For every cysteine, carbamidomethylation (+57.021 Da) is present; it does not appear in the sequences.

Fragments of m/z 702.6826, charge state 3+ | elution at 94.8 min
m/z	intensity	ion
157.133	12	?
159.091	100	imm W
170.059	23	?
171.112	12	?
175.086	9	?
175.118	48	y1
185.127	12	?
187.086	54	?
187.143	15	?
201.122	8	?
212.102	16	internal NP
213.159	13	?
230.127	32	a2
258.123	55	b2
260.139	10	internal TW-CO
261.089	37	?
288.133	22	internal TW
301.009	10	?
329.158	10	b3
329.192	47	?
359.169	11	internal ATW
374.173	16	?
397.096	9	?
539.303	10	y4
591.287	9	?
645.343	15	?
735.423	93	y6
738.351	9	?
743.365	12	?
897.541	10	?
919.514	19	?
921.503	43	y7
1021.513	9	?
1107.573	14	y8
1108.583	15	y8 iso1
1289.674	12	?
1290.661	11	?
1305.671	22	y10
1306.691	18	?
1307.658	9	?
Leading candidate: AWAATWNPTWWPVNIHR (confidence 98%)
Formula: C102H136N28O22 | Precursor error: -5.9 ppm | Cleavages seen: 8 of 16 | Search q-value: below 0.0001 | Protein: Uncharacterized protein (NITMOv2_0737, A0A0K2G889) | Protein positions: 215-231 | Taxon: Nitrospira moscoviensis | Precursor neutral mass: 2105.026 Da

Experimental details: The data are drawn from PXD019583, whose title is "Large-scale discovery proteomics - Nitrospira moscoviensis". The sample under study is from Nitrospira moscoviensis. The sample: run type: fraction series; strain: M-1; genome: NZ_CP011801.1; material: cells; medium: NOB mineral salts medium with nitrite; setting: membrane bioreactor, steady state; extract: soluble protein fraction, high pH reversed-phase fractionated; fraction: high pH fraction 8. The peptides come from proteins digested with trypsin. Note that the instrument was Q Exactive.